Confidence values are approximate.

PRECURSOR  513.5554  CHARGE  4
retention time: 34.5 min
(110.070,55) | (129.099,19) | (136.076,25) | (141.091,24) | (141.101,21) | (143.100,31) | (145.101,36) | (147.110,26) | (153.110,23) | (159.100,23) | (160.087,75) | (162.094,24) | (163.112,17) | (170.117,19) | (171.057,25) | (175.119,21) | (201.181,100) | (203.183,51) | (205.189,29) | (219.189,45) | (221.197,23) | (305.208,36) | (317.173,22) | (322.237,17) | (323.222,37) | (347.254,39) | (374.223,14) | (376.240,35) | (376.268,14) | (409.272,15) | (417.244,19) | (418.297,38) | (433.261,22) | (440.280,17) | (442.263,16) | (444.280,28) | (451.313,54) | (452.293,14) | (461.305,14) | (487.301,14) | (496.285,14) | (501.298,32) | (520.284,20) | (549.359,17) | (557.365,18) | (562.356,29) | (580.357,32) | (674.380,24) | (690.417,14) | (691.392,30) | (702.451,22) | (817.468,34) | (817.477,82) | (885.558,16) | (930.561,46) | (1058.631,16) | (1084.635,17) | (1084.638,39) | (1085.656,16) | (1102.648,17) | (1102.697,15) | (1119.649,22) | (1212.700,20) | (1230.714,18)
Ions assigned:
y1 +K(+304.21): 451.313
y2 +E: 580.357
b1 +(+304.21)-R: 461.305
b3 +LQ: 702.451
b4 +D: 817.477
b5 +L: 930.561
b6^2 +A: 501.298
b7 +T: 1102.648
b8 +Q: 1230.714
y2-18: 562.356
y3-18: 690.417
y3-17: 691.392
b2-17: 557.365
b7-18: 1084.638
b8-18: 1212.700
cleaved tag: 305.208
Possible sequences:
1) (+304.21)-RLQDLATQLQEK(+304.21) [0.99]
Molecular formula: C75[13C]14H155N25[15N]2O27
Matched intensity: 28%
Bond coverage: 9 of 11
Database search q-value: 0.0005
From protein: E3 ubiquitin-protein ligase BRE1B (Rnf40, Q3U319)
Position in protein: 239-250
Organism: Mus musculus
Precursor neutral mass: 2050.192 Da
Order taken from the database: L2-Q3, L9-Q10

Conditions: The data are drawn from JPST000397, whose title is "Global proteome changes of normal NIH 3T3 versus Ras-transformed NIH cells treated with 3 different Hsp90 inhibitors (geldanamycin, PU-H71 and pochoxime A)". Taxon: Mus musculus. Cell pellets after 24 h inhibitor or DMSO treatment; tryptic digestion, iTRAQ 8-plex labelling, peptide fractionation, LC-MS/MS on TripleTOF 5600, quantification with ProteinPilot. Protease for the digest: trypsin. Instrument | TripleTOF 5600.